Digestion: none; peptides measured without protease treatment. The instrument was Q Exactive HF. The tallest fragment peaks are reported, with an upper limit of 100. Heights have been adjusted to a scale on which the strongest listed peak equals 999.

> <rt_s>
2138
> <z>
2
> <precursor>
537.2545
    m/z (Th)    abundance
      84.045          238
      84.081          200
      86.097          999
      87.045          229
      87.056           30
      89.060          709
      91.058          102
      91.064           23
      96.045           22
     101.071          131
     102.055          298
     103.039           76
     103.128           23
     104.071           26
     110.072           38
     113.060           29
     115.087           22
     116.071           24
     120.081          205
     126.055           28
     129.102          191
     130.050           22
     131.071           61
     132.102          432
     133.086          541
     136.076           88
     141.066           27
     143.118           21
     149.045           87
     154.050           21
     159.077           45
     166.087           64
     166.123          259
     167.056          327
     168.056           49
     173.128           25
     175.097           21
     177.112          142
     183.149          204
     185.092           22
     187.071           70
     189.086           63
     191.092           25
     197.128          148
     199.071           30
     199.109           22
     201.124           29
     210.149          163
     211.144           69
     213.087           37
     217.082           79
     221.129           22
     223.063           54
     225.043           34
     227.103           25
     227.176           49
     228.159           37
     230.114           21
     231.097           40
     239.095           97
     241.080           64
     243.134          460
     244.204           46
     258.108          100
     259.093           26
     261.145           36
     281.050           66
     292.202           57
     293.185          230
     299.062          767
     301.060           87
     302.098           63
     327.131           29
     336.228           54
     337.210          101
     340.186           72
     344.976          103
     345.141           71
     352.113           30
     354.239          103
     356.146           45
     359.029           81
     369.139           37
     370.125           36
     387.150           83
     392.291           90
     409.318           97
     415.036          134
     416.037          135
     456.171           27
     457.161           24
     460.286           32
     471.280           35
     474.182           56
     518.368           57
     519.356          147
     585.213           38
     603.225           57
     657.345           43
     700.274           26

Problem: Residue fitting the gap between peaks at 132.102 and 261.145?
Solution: Taking the difference yields 129.043, in agreement with glutamate (E), residue mass 129.043.

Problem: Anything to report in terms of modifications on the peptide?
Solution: No, none to report.

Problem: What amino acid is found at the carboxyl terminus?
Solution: Leucine or isoleucine (L/I).

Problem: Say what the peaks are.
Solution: 86.097 = L/I immonium, 243.134 = y2-H2O, 132.102 = y1, 102.055 = E immonium, 84.045 = E-H2O immonium, 101.071 = Q immonium, 387.150 = int. EQE, 217.082 = b2, 340.186 = int. EPI, 345.141 = b3, 189.086 = a2, 603.225 = b5, 474.182 = b4, 356.146 = int. EEP, 585.213 = b5-H2O, 369.139 = int. EQE-H2O, 261.145 = y2, 471.280 = y4, 199.071 = b2-H2O, 327.131 = b3-H2O, 456.171 = b4-H2O, 700.274 = b6, 457.161 = b4-NH3

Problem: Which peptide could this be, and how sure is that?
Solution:
  SEQEEPIEL: confident

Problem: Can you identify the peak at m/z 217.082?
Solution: It is b2 at m/z 217.082: the first 2 residues (SE), charge 1+.

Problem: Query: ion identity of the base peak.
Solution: The signal at m/z 86.097 corresponds to L/I immonium, namely the immonium ion of leucine or isoleucine.

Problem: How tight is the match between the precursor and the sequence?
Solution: The m/z calculates to 537.2535, so the error is +1.9 ppm.